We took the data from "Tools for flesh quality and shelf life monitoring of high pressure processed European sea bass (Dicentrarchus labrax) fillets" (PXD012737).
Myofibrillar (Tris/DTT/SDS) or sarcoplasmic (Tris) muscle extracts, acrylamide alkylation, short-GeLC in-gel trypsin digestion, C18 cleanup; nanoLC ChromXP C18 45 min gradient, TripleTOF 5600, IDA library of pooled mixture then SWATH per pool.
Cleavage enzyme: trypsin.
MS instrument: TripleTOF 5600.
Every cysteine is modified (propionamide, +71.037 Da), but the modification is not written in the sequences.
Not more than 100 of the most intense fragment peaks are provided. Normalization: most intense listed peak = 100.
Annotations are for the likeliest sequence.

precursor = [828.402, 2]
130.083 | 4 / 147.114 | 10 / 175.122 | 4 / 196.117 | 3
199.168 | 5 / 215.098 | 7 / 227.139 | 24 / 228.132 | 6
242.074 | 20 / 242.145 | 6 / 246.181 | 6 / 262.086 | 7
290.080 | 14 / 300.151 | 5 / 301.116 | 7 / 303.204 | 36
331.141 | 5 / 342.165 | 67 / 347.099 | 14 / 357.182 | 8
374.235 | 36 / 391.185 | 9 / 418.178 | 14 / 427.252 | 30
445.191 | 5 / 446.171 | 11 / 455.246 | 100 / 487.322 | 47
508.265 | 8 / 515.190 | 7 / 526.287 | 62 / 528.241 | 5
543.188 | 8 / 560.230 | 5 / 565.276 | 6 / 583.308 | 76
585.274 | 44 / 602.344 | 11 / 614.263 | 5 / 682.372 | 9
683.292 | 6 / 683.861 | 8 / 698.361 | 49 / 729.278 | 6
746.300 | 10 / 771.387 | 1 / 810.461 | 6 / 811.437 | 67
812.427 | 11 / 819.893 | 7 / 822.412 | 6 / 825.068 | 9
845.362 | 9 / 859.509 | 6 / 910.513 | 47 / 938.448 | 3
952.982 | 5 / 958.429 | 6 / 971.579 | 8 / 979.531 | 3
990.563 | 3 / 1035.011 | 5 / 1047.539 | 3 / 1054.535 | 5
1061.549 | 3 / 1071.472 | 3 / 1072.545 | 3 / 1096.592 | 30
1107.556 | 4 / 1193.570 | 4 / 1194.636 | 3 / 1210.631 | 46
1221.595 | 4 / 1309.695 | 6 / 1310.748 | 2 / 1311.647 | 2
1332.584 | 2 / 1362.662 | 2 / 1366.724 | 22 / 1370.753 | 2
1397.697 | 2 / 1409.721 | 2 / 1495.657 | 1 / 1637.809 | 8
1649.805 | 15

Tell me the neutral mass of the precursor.
1654.789 Da, where the mass equals 2 times (m/z − 1.00728).

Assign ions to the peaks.
175.122 -> y1 +R, 585.274 -> y5, 698.361 -> y6 +L, 811.437 -> y7 +I, 910.513 -> y8 +V, 1096.592 -> y9 +W, 1210.631 -> y10 +N, 1309.695 -> y11 +V, 1366.724 -> y12 +G, 683.861 -> y12++, 290.080 -> b2 +DC, 347.099 -> b3 +G, 446.171 -> b4 +V, 746.300 -> b6 +NW, 845.362 -> b7 +V, 958.429 -> b8 +I, 543.188 -> b5-NH3, 729.278 -> b6-NH3, 262.086 -> a2, 418.178 -> a4, 819.893 -> precursor-NH3++, 331.141 -> internal-CGV

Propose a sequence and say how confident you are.
DCGVNWVILGHSER (0.99)

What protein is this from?
Triosephosphate isomerase (tpi1b, A0A8P4KHR7), residues 84 to 97.

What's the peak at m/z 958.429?
m/z 958.429 is due to b8, that is, the first 8 residues (DCGVNWVI), charge 1+.